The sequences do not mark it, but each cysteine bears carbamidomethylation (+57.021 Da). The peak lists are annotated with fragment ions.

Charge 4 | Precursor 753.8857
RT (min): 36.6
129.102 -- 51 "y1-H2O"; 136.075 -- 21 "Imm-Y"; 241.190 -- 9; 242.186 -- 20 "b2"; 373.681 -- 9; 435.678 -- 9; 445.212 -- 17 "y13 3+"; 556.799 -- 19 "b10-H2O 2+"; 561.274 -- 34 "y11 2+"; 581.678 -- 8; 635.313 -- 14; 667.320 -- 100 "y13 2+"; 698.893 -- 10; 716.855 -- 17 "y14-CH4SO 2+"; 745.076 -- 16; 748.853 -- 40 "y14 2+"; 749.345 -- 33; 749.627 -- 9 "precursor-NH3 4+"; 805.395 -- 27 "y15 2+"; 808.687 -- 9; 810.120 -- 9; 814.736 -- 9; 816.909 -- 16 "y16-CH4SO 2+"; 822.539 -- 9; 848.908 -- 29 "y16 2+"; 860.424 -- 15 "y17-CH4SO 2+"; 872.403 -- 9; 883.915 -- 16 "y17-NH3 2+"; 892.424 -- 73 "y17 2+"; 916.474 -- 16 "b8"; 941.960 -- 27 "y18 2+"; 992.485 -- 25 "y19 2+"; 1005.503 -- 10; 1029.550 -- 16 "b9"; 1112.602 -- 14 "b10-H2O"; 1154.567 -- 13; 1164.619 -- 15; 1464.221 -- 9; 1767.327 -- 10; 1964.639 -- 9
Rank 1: LKPDTPYTITVSSLYPDGEGGRM(+15.99)TGRGK (prob. 90%)
Modifications: oxidation on M23; Monoisotopic mass: 3011.5022 Da; Precursor error: +3.8 ppm; Matched intensity: 73%; Bonds covered: 10 of 27; Species: Homo sapiens; Precursor neutral mass: 3011.514 Da

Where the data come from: Taxon: Homo sapiens. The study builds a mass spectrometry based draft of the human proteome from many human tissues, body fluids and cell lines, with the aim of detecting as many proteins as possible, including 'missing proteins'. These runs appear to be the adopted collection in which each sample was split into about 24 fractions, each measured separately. Peptides were generated by digestion with trypsin. Which fragmentation method? HCD.